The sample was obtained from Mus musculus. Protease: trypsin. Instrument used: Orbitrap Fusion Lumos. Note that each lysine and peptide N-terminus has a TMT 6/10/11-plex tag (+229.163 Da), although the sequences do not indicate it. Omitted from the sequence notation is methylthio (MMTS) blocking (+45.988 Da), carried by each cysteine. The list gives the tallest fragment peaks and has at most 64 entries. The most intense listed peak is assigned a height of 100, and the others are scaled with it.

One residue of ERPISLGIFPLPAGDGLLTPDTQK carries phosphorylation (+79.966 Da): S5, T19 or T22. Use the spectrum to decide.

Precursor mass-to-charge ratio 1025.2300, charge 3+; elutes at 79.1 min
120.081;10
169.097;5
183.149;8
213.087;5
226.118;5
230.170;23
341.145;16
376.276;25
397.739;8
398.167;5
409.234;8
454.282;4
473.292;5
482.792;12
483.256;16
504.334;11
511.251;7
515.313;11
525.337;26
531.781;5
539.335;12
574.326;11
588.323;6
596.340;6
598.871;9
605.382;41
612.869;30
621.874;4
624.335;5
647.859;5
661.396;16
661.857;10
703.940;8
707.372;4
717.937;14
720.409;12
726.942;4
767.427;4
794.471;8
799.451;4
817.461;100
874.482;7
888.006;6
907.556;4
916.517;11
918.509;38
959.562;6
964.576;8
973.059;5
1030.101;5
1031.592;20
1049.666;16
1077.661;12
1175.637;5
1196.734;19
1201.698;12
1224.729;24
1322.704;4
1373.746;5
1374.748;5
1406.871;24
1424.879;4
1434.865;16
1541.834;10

The residue carrying it is S5: ERPIS(ph)LGIFPLPAGDGLLTPDTQK. Supporting ion data: y6 at 918.509, y7 at 1031.592 and y9 at 1201.698. Fit: S5, not T19. The fragment evidence, y3 at 605.382, y5 at 817.461 and y6 at 918.509, agrees with S5 but not with T22.

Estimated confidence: 99%
Fragment annotation: 817.461 [y5]; 605.382 [y3]; 918.509 [y6]; 612.869 [b9-H3PO4²⁺]; 376.276 [y1]; 1224.729 [b9-H3PO4]; 230.170 [tag ion]; 1031.592 [y7]; 661.396 [b10-H3PO4²⁺]; 1434.865 [b11-H3PO4]; 341.145 [int(PAGD)]; 717.937 [b11-H3PO4²⁺]; 482.792 [b7-H3PO4²⁺]; 720.409 [y4]; 1077.661 [b8-H3PO4]; 539.335 [b8-H3PO4²⁺]; 1201.698 [y9]; 515.313 [b2]; 504.334 [y2]; 916.517 [b16-H3PO4²⁺]; 1541.834 [y13]; 661.857 [b9²⁺]; 120.081 [F immonium]; 397.739 [b5-H3PO4²⁺]; 794.471 [b5-H3PO4]; 964.576 [b7-H3PO4]; 409.234 [y5²⁺]; 511.251 [int(PAGDGL)]; 588.323 [b8²⁺]; 888.006 [b15-H3PO4²⁺]; 973.059 [b17-H3PO4²⁺]; 531.781 [b7²⁺]; 1374.748 [y11 iso1]; 398.167 [int(PAGDG)]; 226.118 [int(PAG)]; 169.097 [int(PA)]; 1373.746 [y11]; 1175.637 [b8]; 213.087 [int(PD)]; 454.282 [b6-H3PO4²⁺]; 907.556 [b6-H3PO4]; 1322.704 [b9]; 799.451 [y5-H2O]